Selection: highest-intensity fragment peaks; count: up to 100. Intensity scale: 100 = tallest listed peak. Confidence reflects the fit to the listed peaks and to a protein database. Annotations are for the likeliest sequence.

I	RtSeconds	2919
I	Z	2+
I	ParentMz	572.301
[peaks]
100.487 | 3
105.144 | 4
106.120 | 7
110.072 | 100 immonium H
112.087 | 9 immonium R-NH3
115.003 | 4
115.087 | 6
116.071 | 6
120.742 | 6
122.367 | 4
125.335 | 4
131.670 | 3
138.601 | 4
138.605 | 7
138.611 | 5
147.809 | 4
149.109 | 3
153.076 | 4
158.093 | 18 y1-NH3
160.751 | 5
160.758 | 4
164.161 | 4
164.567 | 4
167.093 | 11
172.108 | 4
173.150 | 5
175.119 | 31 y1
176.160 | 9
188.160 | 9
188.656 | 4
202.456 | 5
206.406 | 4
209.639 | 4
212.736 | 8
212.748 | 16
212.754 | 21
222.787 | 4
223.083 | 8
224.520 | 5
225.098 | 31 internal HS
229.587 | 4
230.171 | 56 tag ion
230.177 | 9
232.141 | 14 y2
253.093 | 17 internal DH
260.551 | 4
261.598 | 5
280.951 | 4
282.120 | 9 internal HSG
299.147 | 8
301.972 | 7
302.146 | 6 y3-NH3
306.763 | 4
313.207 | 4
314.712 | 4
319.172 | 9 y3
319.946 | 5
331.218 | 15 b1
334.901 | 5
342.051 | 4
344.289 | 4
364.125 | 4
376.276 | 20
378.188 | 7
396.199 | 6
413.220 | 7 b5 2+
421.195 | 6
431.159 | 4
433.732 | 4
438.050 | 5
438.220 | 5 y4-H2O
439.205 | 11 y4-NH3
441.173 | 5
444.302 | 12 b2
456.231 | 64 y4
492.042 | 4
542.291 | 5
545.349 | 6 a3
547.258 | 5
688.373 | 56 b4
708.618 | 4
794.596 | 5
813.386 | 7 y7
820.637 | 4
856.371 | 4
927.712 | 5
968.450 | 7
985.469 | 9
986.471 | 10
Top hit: (tmt)-TLEDHSGR, 99%
Mods: a TMT 6/10/11-plex tag on the N-terminus
Elemental formula: C44[13C]4H79N14[15N]O17
Intensity explained: 54%
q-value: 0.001
Observed mass: 1142.587 Da

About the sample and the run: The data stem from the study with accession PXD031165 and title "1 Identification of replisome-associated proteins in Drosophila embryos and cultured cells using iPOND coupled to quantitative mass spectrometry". This sample is of Drosophila melanogaster origin. Sample conditions: material: whole embryos; time: 3-5 h after egg laying (post-MZT); extract: iPOND streptavidin pull-down of EdU-labelled nascent chromatin; multiplexed conditions: EdU pulse and thymidine chase replicates. Cleavage enzyme: trypsin. Precursors were fragmented using HCD.